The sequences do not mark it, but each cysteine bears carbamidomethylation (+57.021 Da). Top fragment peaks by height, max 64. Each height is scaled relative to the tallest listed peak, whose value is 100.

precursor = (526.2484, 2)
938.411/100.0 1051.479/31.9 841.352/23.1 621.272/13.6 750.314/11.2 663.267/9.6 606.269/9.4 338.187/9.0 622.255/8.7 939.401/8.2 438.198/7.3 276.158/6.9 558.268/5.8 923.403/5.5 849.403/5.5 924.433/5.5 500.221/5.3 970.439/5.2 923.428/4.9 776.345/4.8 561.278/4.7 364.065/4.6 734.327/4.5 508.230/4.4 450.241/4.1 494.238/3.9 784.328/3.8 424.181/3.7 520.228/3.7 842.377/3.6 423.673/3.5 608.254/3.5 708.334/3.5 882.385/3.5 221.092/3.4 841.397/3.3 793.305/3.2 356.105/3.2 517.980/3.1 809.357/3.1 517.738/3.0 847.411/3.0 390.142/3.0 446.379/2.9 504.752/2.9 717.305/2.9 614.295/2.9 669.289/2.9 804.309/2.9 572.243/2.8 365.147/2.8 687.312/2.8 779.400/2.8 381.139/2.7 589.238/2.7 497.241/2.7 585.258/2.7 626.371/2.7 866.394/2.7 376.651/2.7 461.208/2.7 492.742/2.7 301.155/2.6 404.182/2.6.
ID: IPGYTEDEK
How sure: confident, 99%
Alternative assignments: none
Chemical formula: C46H70N10O18 | Error: -4.5 ppm | Bonds covered: 6 of 8 | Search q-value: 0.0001 | Organism: Caulobacter vibrioides | Precursor neutral mass: 1050.482 Da
Peak annotations:
| m/z | ion |
|---|---|
| 276.158 | y2 |
| 520.228 | y4 |
| 621.272 | y5 |
| 784.328 | y6 |
| 841.352 | y7 |
| 938.411 | y8 |
| 776.345 | b7 |
| 517.738 | p-17(2+) |

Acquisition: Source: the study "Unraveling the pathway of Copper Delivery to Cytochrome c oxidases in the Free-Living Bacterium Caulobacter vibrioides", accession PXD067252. Sample species: Caulobacter vibrioides NA1000. The enzyme used for digestion was trypsin. MS/MS acquired on timsTOF Pro.